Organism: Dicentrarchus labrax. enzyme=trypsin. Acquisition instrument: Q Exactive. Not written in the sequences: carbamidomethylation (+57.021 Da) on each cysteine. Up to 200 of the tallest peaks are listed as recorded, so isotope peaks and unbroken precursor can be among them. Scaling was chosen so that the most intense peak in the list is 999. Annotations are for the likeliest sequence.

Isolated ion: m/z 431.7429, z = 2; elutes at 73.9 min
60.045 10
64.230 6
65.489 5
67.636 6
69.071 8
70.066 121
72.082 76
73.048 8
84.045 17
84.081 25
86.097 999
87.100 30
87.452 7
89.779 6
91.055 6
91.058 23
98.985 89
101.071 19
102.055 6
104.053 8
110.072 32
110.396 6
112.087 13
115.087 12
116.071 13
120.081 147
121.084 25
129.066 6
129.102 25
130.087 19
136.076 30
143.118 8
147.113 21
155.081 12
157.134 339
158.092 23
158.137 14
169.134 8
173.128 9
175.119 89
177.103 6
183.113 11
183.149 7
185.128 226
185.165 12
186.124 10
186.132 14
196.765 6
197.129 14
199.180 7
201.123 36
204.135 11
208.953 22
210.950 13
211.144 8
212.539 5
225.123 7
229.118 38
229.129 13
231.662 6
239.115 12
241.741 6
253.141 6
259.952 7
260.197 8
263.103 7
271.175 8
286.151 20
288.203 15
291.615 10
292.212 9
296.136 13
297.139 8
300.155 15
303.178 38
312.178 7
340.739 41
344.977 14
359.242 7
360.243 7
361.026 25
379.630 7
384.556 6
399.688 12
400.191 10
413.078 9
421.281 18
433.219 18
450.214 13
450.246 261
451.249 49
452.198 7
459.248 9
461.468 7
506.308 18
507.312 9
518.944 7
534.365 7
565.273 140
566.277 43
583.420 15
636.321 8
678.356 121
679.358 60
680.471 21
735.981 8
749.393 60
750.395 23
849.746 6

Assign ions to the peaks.
| m/z | ion |
|---|---|
| 175.119 | y1 +R |
| 303.178 | y3 +GA |
| 450.246 | y4 +F |
| 565.273 | y5 +D |
| 678.356 | y6 +L |
| 749.393 | y7 +A |
| 185.128 | b2 +LA |
| 158.092 | y1-NH3 |
| 229.129 | y2-NH3 |
| 286.151 | y3-NH3 |
| 157.134 | a2 |
| 101.071 | internal GA-CO |
| 129.066 | internal GA |
| 201.123 | internal LD-CO |
| 229.118 | internal LD |
| 263.103 | internal DF |
| 300.155 | internal ALD |
| 86.097 | immonium L/I |
| 112.087 | immonium R-NH3 |
| 120.081 | immonium F |
| 87.100 | immonium L/I iso1 |
| 121.084 | immonium F iso1 |
| 158.137 | a2 iso1 |
| 186.132 | b2 iso1 |
| 451.249 | y4 iso1 |
| 566.277 | y5 iso1 |
| 679.358 | y6 iso1 |
| 750.395 | y7 iso1 |

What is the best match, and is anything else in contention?
1. LALDFGAR (near certain)

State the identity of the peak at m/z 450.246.
The signal at m/z 450.246 is annotated y4: the last 4 residues (FGAR), charge 1+.

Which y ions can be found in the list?
y1, y3, y4, y5, y6 and y7.

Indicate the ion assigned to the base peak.
The peak at m/z 86.097 belongs to immonium L/I, i.e. the immonium ion of leucine or isoleucine.